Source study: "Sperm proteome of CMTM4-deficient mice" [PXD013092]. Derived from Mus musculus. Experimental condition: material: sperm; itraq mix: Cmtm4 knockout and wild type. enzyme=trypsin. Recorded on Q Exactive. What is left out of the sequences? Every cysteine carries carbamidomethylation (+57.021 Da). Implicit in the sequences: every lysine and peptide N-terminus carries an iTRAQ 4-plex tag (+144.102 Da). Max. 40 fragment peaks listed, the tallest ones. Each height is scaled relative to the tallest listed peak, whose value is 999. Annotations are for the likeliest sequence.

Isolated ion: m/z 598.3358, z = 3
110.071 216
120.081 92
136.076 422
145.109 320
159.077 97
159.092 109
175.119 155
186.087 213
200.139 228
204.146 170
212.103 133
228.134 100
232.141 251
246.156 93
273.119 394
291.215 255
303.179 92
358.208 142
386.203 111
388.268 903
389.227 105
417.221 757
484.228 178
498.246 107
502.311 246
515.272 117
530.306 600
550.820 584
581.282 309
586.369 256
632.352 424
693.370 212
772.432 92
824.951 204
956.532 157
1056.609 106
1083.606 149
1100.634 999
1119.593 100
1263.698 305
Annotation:
y1 +K	291.215
y2 +P	388.268
y4 +PT	586.369
y8	1100.634
y8^2+	550.820
y9 +Y	1263.698
y9^2+	632.352
b1 +S	232.141
b2 +A	303.179
b3 +N	417.221
b4 +I	530.306
b5 +Y	693.370
y8-NH3	1083.606
y12-H2O^2+	772.432
a1	204.146
a3	389.227
a4	502.311
AN internal	186.087
NI-CO internal	200.139
PN internal	212.103
NI internal	228.134
PNFR internal	515.272
immonium F	120.081
immonium Y	136.076
whole tag	145.109
Matches:
1. SANIYPNFRPTPK [very high]
Monoisotopic mass: 1791.9875 Da
Share of listed intensity explained: 76%
Cleavages seen: 8 of 12
Protein: NADH dehydrogenase [ubiquinone] 1 beta subcomplex subunit 4 (Ndufb4, Q9CQC7)
Position in protein: 73-85
Organism: Mus musculus
Measured neutral mass: 1791.986 Da